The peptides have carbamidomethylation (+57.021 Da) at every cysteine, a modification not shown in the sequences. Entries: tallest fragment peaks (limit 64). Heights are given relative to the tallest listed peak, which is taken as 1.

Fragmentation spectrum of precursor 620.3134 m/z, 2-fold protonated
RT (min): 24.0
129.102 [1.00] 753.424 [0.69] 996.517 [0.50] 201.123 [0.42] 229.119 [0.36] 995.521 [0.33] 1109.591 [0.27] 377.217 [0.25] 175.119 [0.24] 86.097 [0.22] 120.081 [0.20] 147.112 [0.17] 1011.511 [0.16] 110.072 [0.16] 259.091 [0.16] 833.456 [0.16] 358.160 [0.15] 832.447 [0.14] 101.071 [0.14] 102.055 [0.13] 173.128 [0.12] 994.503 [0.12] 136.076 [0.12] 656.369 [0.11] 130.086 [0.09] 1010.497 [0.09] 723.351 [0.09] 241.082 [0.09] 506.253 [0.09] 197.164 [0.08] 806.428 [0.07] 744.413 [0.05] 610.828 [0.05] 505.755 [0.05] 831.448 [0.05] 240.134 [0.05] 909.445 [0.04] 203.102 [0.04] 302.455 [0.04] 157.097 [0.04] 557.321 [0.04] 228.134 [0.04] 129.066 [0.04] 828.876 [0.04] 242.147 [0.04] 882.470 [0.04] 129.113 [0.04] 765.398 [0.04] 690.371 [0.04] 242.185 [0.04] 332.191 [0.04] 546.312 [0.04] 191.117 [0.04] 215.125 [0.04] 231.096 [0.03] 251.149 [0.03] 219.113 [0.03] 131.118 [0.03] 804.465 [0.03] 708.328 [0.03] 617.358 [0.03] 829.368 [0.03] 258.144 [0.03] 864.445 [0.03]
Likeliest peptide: VEEEPPQVGQK, probability 99%
Formula: C53H86N14O20
Calculated monoisotopic mass: 1238.6143 Da
Precursor error: -1.6 ppm
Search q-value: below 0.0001
Observed mass: 1238.612 Da
Peak labels: 101.071 imm(Q), 102.055 imm(E), 129.102 y1-H2O, 130.086 y1-NH3, 147.112 y1, 201.123 a2, 229.119 b2, 258.144 y2-NH3, 332.191 y3, 358.160 b3, 377.217 y7++, 506.253 y9++, 656.369 y6, 753.424 y7, 864.445 y8-H2O, 882.470 y8, 1011.511 y9

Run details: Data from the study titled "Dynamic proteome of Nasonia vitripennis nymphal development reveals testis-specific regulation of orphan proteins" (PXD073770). The sample is from Nasonia vitripennis. Digestion was done with trypsin. The measurements were made on Q Exactive HF.